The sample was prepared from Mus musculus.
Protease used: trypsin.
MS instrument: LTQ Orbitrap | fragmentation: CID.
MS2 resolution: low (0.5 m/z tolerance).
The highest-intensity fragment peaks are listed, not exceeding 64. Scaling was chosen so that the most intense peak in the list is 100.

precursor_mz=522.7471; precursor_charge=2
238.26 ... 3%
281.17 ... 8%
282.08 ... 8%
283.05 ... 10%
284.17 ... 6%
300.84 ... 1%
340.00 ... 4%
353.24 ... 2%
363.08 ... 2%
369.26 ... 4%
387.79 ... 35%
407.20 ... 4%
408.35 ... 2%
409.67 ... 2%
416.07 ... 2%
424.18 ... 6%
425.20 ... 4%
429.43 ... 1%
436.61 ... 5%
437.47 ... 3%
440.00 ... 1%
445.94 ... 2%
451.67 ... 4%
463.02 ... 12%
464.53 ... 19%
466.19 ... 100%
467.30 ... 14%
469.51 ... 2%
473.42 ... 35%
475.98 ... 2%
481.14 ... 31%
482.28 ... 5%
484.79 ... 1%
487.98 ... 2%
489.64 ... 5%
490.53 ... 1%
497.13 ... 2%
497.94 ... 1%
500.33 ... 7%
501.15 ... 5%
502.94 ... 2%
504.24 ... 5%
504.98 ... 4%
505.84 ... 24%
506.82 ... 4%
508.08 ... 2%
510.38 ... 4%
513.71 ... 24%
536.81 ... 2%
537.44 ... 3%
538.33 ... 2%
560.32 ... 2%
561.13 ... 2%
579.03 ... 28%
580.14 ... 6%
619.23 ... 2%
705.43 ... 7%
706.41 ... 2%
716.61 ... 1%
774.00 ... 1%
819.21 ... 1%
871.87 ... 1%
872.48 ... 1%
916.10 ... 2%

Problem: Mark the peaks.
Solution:
369.26  y3 +PPR
466.19  y4 +P
537.44  y5 +A
705.43  y7 +PA
353.24  y7^2+
340.00  b3 +ATS[Phospho]
508.08  b5 +PA
579.03  b6 +A
387.79  y8-H3PO4^2+
481.14  b6-H3PO4
561.13  b6-H2O
473.42  precursor-H3PO4^2+
513.71  precursor-H2O^2+
467.30  y4 13C
482.28  b6-H3PO4 13C
580.14  b6 13C
706.41  y7 13C

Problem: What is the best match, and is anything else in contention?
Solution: ATS[Phospho]PAAPPPR
P(correct): 99%
Next best: -

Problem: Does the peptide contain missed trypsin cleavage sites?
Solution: None were missed.

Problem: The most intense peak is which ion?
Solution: m/z 466.19 represents y4, namely the last 4 residues (PPPR), charge 1+.